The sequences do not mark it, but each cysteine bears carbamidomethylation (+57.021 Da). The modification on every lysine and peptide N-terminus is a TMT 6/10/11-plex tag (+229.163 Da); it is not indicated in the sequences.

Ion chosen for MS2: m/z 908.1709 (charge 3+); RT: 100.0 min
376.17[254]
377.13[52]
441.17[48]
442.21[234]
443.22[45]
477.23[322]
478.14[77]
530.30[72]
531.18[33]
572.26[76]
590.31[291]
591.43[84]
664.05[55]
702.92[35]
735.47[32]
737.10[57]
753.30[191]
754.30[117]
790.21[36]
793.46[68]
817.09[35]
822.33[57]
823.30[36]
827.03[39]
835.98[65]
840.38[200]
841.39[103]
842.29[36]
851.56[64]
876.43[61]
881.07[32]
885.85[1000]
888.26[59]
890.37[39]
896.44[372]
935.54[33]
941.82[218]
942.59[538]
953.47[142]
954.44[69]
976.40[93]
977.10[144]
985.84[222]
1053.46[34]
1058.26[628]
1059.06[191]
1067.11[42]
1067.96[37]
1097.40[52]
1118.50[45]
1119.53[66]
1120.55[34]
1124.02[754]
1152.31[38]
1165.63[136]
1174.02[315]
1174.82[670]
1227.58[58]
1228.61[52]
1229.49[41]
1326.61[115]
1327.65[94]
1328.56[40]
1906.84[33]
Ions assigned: {"y1": 376.17, "b2": 442.21, "b2 isotope": 443.22, "y2": 477.23, "y2 isotope": 478.14, "y3-H2O": 572.26, "y3": 590.31, "y3 isotope": 591.43, "b10++": 664.05, "y4": 753.30, "y4 isotope": 754.30, "y5-H2O": 822.33, "y5-H2O isotope": 823.30, "b13-H2O++": 827.03, "b13++": 835.98, "y5": 840.38, "y5 isotope": 841.39, "b14-H2O++": 876.43, "b14++": 885.85, "y6-H2O": 935.54, "b15++": 941.82, "y6": 953.47, "y6 isotope": 954.44, "b16-H2O++": 976.40, "b16++": 985.84, "b17-H2O++": 1058.26, "b17++": 1067.11, "b18++": 1124.02, "b19++": 1174.02, "b9": 1227.58, "b9 isotope": 1228.61, "b10": 1326.61, "b10 isotope": 1327.65}
Interpretation: LVPDM[+15.9949]TPEVVSEQVISYLTK (probable, 90%)
Modified residues: oxidation on M5; Monoisotopic mass: 2721.4916 Da; Precursor error: -0.3 ppm; Explained intensity: 66%; Cleavages seen: 10 of 19; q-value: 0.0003; Order not fixed by the main ion series: L1-V2, P3-V9, S11-Q13

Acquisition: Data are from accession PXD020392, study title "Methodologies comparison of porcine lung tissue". Taxonomy: Sus scrofa domesticus. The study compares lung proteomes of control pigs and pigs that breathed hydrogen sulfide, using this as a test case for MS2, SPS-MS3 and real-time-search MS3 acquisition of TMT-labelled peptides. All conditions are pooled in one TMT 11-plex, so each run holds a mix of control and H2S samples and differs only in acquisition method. The proteins were cleaved with trypsin. Spectra were recorded on Orbitrap Fusion Lumos using CID fragmentation. Low-resolution MS/MS; allow 0.5 m/z on fragment masses.